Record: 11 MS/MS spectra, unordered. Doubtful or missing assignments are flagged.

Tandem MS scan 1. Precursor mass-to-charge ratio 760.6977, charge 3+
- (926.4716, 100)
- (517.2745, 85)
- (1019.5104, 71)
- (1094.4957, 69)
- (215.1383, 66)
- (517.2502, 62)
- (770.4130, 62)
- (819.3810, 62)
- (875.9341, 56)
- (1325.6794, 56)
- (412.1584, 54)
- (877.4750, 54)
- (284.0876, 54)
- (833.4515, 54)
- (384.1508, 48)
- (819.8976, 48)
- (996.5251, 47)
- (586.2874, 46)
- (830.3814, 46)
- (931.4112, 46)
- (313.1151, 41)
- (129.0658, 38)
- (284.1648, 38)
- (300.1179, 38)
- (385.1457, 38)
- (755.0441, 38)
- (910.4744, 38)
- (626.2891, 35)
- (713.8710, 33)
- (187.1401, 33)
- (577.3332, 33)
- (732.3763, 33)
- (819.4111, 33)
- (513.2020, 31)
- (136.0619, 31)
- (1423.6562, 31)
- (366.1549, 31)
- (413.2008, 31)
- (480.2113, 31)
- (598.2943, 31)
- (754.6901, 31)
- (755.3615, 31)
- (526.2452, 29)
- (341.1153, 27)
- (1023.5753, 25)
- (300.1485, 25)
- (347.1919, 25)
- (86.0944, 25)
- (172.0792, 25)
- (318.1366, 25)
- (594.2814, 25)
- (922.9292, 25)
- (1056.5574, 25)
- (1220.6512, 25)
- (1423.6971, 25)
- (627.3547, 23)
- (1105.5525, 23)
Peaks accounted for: {"y3+ +AEK": 347.1919, "y7+": 830.3814, "y8+ +T": 931.4112, "y9+ +Y": 1094.4957, "y12+ +SEL": 1423.6562, "y14++ +LT": 819.3810, "y15++ +I": 875.9341, "b2+ +AG": 129.0658, "y7-H3PO4+": 732.3763, "y8-H3PO4+": 833.4515, "y12-H3PO4+": 1325.6794, "y14-H3PO4++": 770.4130, "y16-H3PO4++": 877.4750, "b6-NH3+": 513.2020, "b7-NH3+": 626.2891, "b10-H2O+": 926.4716, "prec-H2O+++": 754.6901, "imm. L/I": 86.0944}
Top candidate: AGNGETILTSELYTSKTS[Phospho]AEK, very low / AGNGETILTSELYTS[Phospho]KTSAEK, very low / AGNGETILTSELYTSKT[Phospho]SAEK, very low
These differ only in where the modification sits.
Protein: UPF0339 protein YegP (yegP, P76402)
Residues: 21-41
Species: Escherichia coli
Neutral mass: 2279.071 Da

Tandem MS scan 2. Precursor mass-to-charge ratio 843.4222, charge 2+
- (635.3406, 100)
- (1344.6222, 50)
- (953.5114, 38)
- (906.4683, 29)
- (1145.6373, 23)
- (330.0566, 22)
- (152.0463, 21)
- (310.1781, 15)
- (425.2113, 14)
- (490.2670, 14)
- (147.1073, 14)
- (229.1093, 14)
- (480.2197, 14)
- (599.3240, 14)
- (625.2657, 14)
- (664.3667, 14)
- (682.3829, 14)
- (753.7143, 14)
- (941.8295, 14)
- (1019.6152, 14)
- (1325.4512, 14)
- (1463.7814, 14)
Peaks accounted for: {"y2+ +YK": 310.1781, "y5+ +PDI": 635.3406, "y8+ +DGV": 906.4683, "y12+": 1344.6222, "b7-H3PO4+": 682.3829, "b10-H3PO4+": 953.5114}
Top candidate: DILTGS[Phospho]IDGVPDIYK, low / DILT[Phospho]GSIDGVPDIYK, very low
These differ only in where the modification sits.
Protein: Galactofuranose-binding protein YtfQ (ytfQ, P39325)
Residues: 241-255
Species: Escherichia coli
Neutral mass: 1684.830 Da

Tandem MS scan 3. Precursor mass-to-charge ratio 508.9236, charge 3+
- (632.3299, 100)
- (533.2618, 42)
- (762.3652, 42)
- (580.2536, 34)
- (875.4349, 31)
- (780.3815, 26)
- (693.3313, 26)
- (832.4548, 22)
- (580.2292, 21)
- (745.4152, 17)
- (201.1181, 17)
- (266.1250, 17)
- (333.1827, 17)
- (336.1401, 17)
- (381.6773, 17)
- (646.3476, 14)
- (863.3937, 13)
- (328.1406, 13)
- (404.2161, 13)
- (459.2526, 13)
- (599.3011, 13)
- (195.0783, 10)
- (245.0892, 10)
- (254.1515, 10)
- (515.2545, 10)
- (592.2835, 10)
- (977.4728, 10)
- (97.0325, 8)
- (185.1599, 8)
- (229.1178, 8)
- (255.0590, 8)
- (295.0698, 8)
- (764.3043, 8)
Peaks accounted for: {"y3+ +ADK": 333.1827, "y4+ +A": 404.2161, "y5+ +E": 533.2618, "y6+ +V": 632.3299, "y7+ +L": 745.4152, "y8+ +S": 832.4548, "b2+ +HQ": 266.1250, "b5+ +QAD": 580.2536, "b6+ +L": 693.3313, "b7+ +S": 780.3815, "y5-H2O+": 515.2545, "b7-H2O+": 762.3652, "b7-H2O++": 381.6773, "b8-H2O+": 875.4349}
Top candidate: HQQADLSLVEAADK, high
Formula: C64H105N19O24
Theoretical neutral mass: 1523.7580 Da
Explained intensity: 66%
Protein: Uncharacterized protein YibL (yibL, P0ADL0)
Residues: 21-34
Species: Escherichia coli
Neutral mass: 1523.749 Da

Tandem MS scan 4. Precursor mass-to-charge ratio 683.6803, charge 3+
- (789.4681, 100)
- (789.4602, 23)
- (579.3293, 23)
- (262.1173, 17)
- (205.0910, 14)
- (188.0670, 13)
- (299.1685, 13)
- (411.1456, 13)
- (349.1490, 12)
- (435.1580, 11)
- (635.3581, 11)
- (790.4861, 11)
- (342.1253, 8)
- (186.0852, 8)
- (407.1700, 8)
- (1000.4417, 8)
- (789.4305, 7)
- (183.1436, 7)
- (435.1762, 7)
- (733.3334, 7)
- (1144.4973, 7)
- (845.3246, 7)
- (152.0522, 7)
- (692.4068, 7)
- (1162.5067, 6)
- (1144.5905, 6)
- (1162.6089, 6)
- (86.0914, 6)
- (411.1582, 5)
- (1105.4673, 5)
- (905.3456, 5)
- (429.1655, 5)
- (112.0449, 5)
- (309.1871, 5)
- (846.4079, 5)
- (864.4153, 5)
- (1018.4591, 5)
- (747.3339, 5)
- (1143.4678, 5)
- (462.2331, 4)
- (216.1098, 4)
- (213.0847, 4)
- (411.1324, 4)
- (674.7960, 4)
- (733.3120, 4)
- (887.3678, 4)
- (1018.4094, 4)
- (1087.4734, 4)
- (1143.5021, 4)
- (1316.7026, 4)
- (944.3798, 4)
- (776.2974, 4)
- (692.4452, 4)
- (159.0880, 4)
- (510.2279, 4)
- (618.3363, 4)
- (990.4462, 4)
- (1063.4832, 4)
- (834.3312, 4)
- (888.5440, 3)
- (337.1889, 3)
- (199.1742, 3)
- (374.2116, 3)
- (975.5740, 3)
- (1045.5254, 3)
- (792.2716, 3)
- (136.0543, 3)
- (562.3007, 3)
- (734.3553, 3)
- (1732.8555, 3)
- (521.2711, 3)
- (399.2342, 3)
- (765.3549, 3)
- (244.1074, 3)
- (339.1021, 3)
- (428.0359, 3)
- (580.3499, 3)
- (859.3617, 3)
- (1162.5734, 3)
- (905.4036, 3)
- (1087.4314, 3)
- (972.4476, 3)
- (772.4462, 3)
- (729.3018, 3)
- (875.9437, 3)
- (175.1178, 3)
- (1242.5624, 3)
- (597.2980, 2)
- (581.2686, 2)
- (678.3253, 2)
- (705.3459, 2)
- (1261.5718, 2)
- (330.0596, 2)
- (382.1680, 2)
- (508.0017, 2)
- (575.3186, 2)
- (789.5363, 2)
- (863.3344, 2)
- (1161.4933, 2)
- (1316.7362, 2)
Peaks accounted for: {"y1+ +R": 175.1178, "y4+ +YLQ": 579.3293, "y5+ +L": 692.4068, "y6+ +P": 789.4602, "y7+ +V": 888.5440, "y8+ +S": 975.5740, "y11+ +PDE": 1316.7026, "y15++": 875.9437, "b2+ +NA": 186.0852, "b3+ +I": 299.1685, "b7+": 733.3334, "b11+": 1161.4933, "y3-NH3+": 399.2342, "y4-NH3+": 562.3007, "y6-NH3+": 772.4462, "y15-H2O+": 1732.8555, "b7-H3PO4+": 635.3581, "b11-H2O+": 1143.4678, "b12-H3PO4+": 1162.5734, "b12-H2O+": 1242.5624, "int(PLY)": 374.2116, "int(PDES)": 429.1655}
Top candidate: NAIPS[Phospho]GIPDESVPLYLQR, very high
Formula: C88H142N23O31P
Theoretical neutral mass: 2047.9980 Da
Explained intensity: 23%
Protein: Uncharacterized protein YibT (yibT, P0C265)
Residues: 36-53
Species: Escherichia coli
Neutral mass: 2048.019 Da

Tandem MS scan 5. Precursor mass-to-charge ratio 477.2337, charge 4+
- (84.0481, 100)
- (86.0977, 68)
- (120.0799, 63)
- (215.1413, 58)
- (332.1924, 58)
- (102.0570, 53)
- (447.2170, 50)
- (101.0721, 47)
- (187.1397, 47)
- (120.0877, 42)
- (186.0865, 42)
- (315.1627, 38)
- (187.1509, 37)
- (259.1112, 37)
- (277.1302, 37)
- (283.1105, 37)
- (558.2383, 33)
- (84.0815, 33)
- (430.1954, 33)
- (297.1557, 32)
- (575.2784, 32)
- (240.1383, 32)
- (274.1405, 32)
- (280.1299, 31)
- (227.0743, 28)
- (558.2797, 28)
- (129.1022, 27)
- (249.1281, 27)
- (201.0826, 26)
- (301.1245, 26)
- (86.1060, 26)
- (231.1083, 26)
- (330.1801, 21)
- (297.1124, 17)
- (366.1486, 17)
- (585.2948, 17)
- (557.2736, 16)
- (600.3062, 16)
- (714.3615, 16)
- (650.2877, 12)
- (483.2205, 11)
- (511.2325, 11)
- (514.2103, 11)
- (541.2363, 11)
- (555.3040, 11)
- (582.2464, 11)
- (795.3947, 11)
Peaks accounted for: {"y3+ +GQK": 332.1924, "y4+ +D": 447.2170, "y5+ +Q": 575.2784, "b2+ +TL": 215.1413, "b6+": 600.3062, "y1-H2O+": 129.1022, "y3-NH3+": 315.1627, "y4-NH3+": 430.1954, "y5-H2O+": 557.2736, "b8-H2O+": 795.3947, "imm. K-NH3": 84.0815, "imm. L/I": 86.0977, "imm. Q": 101.0721, "imm. F": 120.0799}
Top candidate: TLAEGQNVEFEIQDGQK, high
Formula: C81H128N22O31
Theoretical neutral mass: 1904.9116 Da
Explained intensity: 37%
Protein: Cold shock-like protein CspC (cspC, P0A9Y8)
Residues: 43-59
Species: Escherichia coli
Neutral mass: 1904.906 Da

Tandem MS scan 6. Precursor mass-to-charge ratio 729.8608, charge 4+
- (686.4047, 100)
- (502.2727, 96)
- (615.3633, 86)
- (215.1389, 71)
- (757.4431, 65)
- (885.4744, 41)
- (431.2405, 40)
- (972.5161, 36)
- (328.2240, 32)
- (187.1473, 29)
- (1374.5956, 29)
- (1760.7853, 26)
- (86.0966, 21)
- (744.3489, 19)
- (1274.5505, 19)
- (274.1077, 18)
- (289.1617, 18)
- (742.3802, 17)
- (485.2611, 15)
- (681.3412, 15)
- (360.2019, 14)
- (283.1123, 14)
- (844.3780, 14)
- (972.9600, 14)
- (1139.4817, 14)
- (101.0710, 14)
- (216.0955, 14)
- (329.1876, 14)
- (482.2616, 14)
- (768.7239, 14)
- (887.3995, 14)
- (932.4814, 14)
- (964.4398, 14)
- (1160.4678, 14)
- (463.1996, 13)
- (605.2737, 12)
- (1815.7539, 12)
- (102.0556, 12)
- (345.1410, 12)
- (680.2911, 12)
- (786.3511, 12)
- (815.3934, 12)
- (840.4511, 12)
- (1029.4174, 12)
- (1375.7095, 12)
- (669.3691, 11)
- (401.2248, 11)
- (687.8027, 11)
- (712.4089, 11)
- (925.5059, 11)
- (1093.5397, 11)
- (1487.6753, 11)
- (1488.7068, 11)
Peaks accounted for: {"y2+ +NR": 289.1617, "y3+ +A": 360.2019, "y4+ +A": 431.2405, "y5+ +A": 502.2727, "y6+ +I": 615.3633, "y7+ +A": 686.4047, "y8+ +A": 757.4431, "y9+ +Q": 885.4744, "y10+ +S": 972.5161, "b2+ +TL": 215.1389, "b3+ +L": 328.2240, "b12+": 1374.5956, "b12++": 687.8027, "b13+ +L": 1487.6753, "b13++": 744.3489, "b16+ +TGD": 1760.7853, "b18++ +AL": 972.9600, "y7-NH3+": 669.3691, "b14-NH3++": 786.3511, "b18-NH3++": 964.4398, "a2+": 187.1473, "int(TGDA)": 345.1410, "imm. L/I": 86.0966, "imm. Q": 101.0710, "imm. E": 102.0556}
Top candidate: TLLMDEQDHGYALTGDALSQAAIAAANR, very high
Formula: C123H198N36O44S
Theoretical neutral mass: 2915.4083 Da
Explained intensity: 69%
Protein: Cytidine deaminase (cdd, Q8X648)
Residues: 174-201
Species: Escherichia coli
Neutral mass: 2915.414 Da

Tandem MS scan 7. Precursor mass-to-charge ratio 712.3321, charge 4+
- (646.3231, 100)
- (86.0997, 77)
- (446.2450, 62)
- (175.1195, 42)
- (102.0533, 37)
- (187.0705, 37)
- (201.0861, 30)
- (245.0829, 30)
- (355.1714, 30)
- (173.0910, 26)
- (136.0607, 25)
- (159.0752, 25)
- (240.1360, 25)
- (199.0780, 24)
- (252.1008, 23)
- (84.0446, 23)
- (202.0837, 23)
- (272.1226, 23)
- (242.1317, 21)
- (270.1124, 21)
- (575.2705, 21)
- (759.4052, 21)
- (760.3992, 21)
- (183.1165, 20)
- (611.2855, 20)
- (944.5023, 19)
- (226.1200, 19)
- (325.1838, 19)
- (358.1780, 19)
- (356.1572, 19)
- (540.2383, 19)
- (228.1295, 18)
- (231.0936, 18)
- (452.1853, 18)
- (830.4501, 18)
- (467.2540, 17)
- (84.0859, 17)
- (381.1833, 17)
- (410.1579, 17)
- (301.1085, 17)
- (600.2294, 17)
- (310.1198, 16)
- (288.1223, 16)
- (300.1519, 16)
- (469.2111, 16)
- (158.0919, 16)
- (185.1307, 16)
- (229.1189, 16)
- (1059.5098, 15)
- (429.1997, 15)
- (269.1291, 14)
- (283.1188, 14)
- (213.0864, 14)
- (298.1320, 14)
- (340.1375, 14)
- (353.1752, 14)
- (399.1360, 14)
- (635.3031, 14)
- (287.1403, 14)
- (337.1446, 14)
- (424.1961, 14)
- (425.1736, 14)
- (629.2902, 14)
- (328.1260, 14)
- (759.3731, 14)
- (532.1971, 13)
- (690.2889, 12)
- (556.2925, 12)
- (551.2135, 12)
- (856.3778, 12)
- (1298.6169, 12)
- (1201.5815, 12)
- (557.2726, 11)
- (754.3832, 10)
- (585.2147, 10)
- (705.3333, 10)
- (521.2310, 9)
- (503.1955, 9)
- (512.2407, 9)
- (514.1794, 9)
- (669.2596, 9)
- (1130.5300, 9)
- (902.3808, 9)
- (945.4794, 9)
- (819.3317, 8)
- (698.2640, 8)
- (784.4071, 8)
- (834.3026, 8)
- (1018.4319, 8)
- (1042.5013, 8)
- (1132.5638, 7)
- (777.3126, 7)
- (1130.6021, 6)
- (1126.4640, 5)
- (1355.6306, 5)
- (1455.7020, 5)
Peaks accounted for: {"y1+ +R": 175.1195, "y5+": 575.2705, "y6+ +A": 646.3231, "y7+ +I": 759.4052, "y8+ +A": 830.4501, "y10+ +DN": 1059.5098, "y11+ +A": 1130.5300, "y12+ +A": 1201.5815, "y13+ +P": 1298.6169, "b2+ +DA": 187.0705, "b3+ +L": 300.1519, "y1-NH3+": 158.0919, "y2-NH3+": 287.1403, "y3-NH3+": 358.1780, "y5-H2O+": 557.2726, "y6-NH3+": 629.2902, "b6-H2O+": 540.2383, "b10-H2O+": 856.3778, "a2+": 159.0752, "int(PAA)": 240.1360, "int(AEA)": 272.1226, "imm. E-H2O": 84.0446}
Top candidate: DALNSGSAGTEDEVTTPAADNAIAEAAER, high
Formula: C114H184N34O51
Theoretical neutral mass: 2845.2850 Da
Explained intensity: 29%
Protein: Modulator of FtsH protease HflC (hflC, P0ABC5)
Residues: 153-181
Species: Escherichia coli
Neutral mass: 2845.299 Da

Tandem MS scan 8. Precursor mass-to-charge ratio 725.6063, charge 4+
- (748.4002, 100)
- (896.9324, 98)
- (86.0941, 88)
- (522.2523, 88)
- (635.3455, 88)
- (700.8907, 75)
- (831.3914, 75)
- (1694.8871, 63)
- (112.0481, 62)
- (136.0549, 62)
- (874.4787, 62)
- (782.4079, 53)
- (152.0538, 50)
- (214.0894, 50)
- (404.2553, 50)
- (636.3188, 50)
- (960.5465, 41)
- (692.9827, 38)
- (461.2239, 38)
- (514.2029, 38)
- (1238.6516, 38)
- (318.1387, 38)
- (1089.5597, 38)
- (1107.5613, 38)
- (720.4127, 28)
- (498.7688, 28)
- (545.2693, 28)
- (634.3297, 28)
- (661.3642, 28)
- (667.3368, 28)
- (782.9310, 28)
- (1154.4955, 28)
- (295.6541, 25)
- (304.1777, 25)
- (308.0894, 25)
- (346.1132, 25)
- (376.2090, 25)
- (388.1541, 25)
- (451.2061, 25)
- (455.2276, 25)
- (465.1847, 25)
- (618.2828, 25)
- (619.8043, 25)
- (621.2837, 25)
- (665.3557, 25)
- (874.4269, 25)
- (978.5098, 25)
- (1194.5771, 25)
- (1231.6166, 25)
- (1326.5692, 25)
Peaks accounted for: {"y4+": 404.2553, "y9+": 960.5465, "y15++": 831.3914, "y16++ +M": 896.9324, "b5+": 522.2523, "b7+ +II": 748.4002, "b11+": 1107.5613, "b12++ +M": 619.8043, "y13-H3PO4++": 665.3557, "y14-H3PO4++": 700.8907, "y15-H3PO4++": 782.4079, "y16-H3PO4+": 1694.8871, "b11-H2O+": 1089.5597, "b11-H2O++": 545.2693, "b21-H2O++": 1154.4955, "int(ANHQ)": 451.2061, "imm. L/I": 86.0941}
Top candidate: AANHQIIGSSQMYAT[Phospho]AQSRETGIASVK, very low / AANHQIIGSSQMYATAQS[Phospho]RETGIASVK, very low / AANHQIIGSSQMYATAQSRET[Phospho]GIASVK, very low / AANHQIIGSSQMY[Phospho]ATAQSRETGIASVK, very low
These differ only in where the modification sits.
Protein: UPF0339 protein YegP (yegP, Q8X7I0)
Residues: 72-98
Species: Escherichia coli
Neutral mass: 2898.396 Da

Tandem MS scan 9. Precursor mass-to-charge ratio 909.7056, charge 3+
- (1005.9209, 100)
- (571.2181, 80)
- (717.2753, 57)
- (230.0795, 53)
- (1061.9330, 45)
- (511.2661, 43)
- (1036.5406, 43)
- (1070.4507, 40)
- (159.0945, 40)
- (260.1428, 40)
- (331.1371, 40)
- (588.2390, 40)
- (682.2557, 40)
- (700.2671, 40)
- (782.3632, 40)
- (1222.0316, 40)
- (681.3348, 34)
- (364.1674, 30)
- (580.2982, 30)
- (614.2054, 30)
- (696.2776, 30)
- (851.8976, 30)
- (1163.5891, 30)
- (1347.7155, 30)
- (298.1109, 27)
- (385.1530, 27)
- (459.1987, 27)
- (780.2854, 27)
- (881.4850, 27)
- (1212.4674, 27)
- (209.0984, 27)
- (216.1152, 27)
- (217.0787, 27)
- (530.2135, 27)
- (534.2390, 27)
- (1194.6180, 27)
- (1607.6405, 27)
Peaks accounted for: {"y4+": 511.2661, "y9+": 1036.5406, "y17++": 1005.9209, "y18++ +E": 1070.4507, "b5+": 588.2390, "b6+ +E": 717.2753, "y5-H2O+": 580.2982, "y6-H2O+": 681.3348, "y18-NH3++": 1061.9330, "b3-H2O+": 385.1530, "b5-NH3+": 571.2181, "b6-NH3+": 700.2671, "a2+": 260.1428, "int(DN)": 230.0795, "int(PTEDS)": 530.2135, "imm. W": 159.0945}
Top candidate: WTDNAEPTEDSSDY[Phospho]HVTTSQHAR, very low / WTDNAEPTEDSSDYHVTTS[Phospho]QHAR, very low / WTDNAEPTEDSS[Phospho]DYHVTTSQHAR, very low / WTDNAEPTEDS[Phospho]SDYHVTTSQHAR, very low
These differ only in where the modification sits.
Neutral mass: 2726.095 Da

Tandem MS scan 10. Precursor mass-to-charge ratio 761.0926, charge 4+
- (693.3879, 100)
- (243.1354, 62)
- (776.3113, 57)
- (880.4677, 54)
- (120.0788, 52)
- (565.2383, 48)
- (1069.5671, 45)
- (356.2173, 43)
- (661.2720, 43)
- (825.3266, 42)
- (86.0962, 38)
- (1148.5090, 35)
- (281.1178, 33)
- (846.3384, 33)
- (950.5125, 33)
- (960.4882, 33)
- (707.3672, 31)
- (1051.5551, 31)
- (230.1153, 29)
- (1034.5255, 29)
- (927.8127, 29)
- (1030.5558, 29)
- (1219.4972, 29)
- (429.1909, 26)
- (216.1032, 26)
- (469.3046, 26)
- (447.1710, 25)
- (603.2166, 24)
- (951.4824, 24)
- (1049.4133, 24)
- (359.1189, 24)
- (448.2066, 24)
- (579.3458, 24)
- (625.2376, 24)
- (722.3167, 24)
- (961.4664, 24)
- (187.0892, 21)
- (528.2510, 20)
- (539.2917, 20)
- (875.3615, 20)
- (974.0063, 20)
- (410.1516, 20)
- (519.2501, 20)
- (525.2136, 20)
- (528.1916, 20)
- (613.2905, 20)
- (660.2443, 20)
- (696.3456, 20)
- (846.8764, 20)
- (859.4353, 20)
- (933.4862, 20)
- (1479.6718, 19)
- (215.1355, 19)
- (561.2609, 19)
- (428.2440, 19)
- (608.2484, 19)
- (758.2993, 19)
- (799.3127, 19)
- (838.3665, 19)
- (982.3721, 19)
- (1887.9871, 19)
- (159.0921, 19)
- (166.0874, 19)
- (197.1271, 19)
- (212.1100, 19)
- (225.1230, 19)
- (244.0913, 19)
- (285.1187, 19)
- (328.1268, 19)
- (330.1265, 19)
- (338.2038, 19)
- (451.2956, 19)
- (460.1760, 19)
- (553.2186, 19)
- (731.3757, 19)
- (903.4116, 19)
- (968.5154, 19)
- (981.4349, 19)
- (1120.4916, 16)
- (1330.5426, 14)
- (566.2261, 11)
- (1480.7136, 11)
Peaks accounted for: {"y1+ +F": 166.0874, "y2+ +D": 281.1178, "y3+ +E": 410.1516, "y5+ +TN": 625.2376, "y7+ +AE": 825.3266, "y9+ +GV": 981.4349, "b2+ +EL": 243.1354, "b3+ +L": 356.2173, "b4+ +L": 469.3046, "b9+": 968.5154, "b10+ +T": 1069.5671, "b2-H2O+": 225.1230, "b3-H2O+": 338.2038, "b4-H2O+": 451.2956, "b9-H2O+": 950.5125, "b9-NH3+": 951.4824, "b10-H2O+": 1051.5551, "a2+": 215.1355, "int(NED)": 359.1189, "imm. L/I": 86.0962, "imm. F": 120.0788}
Top candidate: ELLLSNPNSTPDFSVDDSEGVAETNEDF, high
Formula: C129H193N31O54
Theoretical neutral mass: 3040.3309 Da
Explained intensity: 29%
Protein: Protein RecA (recA, P0A7G8)
Residues: 326-353
Species: Escherichia coli
Neutral mass: 3040.341 Da

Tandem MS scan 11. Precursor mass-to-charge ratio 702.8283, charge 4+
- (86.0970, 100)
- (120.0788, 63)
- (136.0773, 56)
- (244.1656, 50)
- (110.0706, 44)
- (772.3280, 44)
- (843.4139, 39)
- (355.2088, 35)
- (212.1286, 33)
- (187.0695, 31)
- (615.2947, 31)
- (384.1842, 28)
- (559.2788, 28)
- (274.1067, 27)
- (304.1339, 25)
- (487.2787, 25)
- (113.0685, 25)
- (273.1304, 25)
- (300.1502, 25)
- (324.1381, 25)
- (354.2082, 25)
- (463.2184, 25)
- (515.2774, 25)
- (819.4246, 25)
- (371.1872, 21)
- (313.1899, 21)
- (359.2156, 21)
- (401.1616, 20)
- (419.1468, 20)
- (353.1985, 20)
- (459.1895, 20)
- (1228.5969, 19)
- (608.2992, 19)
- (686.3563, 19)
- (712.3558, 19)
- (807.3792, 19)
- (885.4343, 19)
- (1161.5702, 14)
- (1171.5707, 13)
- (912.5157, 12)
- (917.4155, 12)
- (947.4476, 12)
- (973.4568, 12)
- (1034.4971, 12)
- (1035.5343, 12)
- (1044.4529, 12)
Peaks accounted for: {"y2+ +PK": 244.1656, "y7+": 686.3563, "y10+ +GSS": 917.4155, "y18++": 843.4139, "y22-NH3++": 1034.4971, "imm. L/I": 86.0970, "imm. H": 110.0706, "imm. Y": 136.0773}
Top candidate: LTHY[Phospho]EQLASDALAGEIVGSSAGGEQPK, very low / LTHYEQLAS[Phospho]DALAGEIVGSSAGGEQPK, very low / LT[Phospho]HYEQLASDALAGEIVGSSAGGEQPK, very low
These differ only in where the modification sits.
Neutral mass: 2807.284 Da

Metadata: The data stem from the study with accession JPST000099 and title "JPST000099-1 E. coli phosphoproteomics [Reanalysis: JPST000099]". Material from Escherichia coli was analysed. Enzyme: trypsin. The mass spectrometer was TripleTOF 5600.